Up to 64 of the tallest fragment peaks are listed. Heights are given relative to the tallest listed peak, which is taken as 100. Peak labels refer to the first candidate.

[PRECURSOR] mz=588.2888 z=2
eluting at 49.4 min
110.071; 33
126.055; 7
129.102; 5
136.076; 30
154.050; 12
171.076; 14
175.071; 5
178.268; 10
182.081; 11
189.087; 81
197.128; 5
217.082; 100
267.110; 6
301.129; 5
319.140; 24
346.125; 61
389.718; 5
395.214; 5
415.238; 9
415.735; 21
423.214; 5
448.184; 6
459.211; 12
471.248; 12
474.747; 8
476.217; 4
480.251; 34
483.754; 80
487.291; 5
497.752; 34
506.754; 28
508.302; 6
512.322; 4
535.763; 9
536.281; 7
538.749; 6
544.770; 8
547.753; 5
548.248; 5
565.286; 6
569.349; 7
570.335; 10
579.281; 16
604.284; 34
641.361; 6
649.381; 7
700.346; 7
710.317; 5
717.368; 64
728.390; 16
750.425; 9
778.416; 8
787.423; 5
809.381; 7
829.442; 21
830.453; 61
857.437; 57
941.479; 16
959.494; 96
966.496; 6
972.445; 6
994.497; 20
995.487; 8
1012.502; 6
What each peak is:
217.082	b2
959.494	y7
189.087	a2
717.368	y5
346.125	b3
830.453	y6
857.437	b7
497.752	b8++
604.284	y4
480.251	y7++
110.071	imm. H
136.076	imm. Y
319.140	y2
829.442	a7
415.735	y6++
994.497	b8
579.281	precursor-H2O++
728.390	b6
941.479	y7-H2O
459.211	b4
471.248	y7-H2O++
182.081	y1
535.763	y8-H2O++
544.770	y8++
700.346	y5-NH3
966.496	a8
267.110	int EH
448.184	y3
301.129	y2-H2O
512.322	int ELLR
Proposed peptide: SEELLREHY
Estimated confidence: almost certain, 99%
Theoretical neutral mass: 1174.5619 Da; Share of listed intensity explained: 74%; Backbone bonds with an ion: 8 of 8; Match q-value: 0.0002; Taxon: Homo sapiens; Observed mass: 1174.563 Da; Stretches of unproven order: none

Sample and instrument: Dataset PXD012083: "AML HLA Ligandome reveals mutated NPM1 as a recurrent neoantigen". The sample under study is from Homo sapiens. Experimental condition: clinical group: acute myeloid leukemia; extract: HLA-bound peptides (immunoprecipitation). The peptides were analyzed without enzymatic digestion. Fragmentation mode: HCD.